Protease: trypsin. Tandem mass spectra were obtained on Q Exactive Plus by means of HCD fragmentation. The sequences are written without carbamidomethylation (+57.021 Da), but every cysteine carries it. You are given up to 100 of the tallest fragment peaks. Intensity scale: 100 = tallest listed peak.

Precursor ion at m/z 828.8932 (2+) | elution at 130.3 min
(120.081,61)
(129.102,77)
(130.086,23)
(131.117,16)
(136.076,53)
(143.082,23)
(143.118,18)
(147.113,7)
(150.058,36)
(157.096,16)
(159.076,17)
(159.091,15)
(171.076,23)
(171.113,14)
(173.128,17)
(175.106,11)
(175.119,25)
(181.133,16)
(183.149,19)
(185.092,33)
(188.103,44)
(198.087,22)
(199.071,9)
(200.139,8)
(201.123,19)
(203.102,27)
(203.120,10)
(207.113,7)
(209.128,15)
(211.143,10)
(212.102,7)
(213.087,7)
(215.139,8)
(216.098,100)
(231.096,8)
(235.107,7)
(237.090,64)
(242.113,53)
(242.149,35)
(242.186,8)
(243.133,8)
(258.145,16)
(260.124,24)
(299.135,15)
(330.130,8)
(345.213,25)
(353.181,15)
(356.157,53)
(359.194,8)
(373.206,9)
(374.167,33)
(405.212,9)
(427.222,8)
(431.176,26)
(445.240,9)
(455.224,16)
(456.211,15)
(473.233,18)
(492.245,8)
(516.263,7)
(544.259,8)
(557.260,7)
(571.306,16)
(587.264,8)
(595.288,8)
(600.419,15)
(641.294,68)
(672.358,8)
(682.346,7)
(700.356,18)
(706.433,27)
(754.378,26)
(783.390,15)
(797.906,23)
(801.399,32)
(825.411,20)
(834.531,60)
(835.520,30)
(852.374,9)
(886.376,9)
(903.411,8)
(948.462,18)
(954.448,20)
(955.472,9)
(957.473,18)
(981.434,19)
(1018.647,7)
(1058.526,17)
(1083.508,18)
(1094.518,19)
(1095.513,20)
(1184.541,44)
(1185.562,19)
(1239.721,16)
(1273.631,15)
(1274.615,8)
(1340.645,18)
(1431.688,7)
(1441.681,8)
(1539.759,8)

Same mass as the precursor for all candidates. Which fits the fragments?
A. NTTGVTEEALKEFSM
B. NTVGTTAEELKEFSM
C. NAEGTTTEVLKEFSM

A, peptide NTTGVTEEALKEFSM.

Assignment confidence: 0.99
Annotated peaks:
120.081  immonium F
150.058  y1
188.103  a2
198.087  b2-H2O
199.071  b2-NH3
216.098  b2
237.090  y2
242.113  internal TTG-H2O
258.145  internal TGV
260.124  internal TTG
299.135  b3-H2O
330.130  internal EEA
356.157  b4-H2O
359.194  internal TTGV
374.167  b4
405.212  internal KEF
431.176  internal TEEA
445.240  a5
455.224  b5-H2O
456.211  b5-NH3
473.233  b5
492.245  internal KEFS
557.260  b6-NH3
641.294  y5
754.378  y6
825.411  y7
886.376  b9-NH3
903.411  b9
954.448  y8
1083.508  y9
1184.541  y10
1273.631  b12
1340.645  y12
1441.681  y13